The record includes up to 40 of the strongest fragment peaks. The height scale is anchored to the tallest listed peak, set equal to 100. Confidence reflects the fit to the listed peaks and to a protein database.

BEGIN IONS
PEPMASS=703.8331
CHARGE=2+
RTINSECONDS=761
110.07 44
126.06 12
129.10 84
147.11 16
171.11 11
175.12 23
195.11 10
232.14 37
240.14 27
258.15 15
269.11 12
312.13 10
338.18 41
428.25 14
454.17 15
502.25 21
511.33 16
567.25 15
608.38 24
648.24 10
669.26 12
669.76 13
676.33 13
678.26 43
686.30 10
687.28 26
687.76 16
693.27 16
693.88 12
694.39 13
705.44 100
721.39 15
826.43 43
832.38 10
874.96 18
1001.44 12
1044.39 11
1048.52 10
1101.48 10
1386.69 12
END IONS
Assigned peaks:
175.12,y1 +R
832.38,y7
1101.48,y10-CH4SO
Peptide candidates:
  KLM[+15.9949]ADGEENEVR (60%)
Observed mass: 1405.652 Da

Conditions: Proteolytic enzyme: trypsin. How were the ions fragmented? By HCD.